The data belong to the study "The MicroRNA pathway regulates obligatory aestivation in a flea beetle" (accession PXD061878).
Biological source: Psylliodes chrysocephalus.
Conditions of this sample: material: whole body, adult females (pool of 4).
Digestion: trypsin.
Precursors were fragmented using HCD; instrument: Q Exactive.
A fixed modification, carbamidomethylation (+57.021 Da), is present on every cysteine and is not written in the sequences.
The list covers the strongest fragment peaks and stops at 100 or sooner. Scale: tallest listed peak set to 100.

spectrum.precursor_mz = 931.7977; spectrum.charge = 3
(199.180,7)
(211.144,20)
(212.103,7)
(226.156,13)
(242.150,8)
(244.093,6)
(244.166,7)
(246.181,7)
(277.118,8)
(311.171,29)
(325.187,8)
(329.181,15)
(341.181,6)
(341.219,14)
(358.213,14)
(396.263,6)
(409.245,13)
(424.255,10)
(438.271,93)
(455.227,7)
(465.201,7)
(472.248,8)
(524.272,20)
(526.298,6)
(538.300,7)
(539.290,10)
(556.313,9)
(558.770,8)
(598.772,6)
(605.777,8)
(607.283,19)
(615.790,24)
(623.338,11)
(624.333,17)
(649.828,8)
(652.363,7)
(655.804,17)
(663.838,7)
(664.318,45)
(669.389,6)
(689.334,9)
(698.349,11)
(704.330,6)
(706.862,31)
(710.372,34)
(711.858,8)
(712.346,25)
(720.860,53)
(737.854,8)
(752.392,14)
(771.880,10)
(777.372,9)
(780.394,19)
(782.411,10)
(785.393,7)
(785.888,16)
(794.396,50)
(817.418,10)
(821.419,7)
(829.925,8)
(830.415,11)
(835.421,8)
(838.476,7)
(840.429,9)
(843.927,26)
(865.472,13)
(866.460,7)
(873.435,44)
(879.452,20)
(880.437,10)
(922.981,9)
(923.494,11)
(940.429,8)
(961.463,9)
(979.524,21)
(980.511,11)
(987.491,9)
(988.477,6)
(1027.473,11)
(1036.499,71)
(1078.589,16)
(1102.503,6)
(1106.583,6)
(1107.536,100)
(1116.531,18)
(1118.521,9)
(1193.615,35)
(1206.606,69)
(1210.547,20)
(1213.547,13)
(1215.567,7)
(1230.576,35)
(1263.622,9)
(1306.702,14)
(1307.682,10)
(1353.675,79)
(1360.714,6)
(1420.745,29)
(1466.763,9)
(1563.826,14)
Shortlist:
1) KPDNKQEFENPLFVAYYSVDYVK - 99%
Calculated mass: 2792.3697 Da | Bonds covered: 18 of 22 | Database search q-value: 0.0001
What each peak is:
y2 246.18
y3 409.25
y4 524.27
y5 623.34
y6 710.37
y7 873.44
y8 1036.50
y9 1107.54
y10 1206.61
y11 1353.68
y12 1466.76
y13 2+ 782.41
b2 226.16
b3 341.18
b4 455.23
b7 840.43
b8 987.49
b9 1116.53
b9 2+ 558.77
b10 1230.58
b10 2+ 615.79
b11 2+ 664.32
b12 2+ 720.86
b13 2+ 794.40
b14 2+ 843.93
b15 2+ 879.45
b10-NH3 1213.55
b10-NH3 2+ 607.28
b11-NH3 2+ 655.80
b12-H2O 2+ 711.86
b12-NH3 2+ 712.35
b13-H2O 2+ 785.39
b13-NH3 2+ 785.89
b14-NH3 2+ 835.42
int. PL 211.14
int. NP 212.10
int. EN 244.09
int. EF 277.12
int. NPL 325.19
int. PLF 358.21
int. YSVD 465.20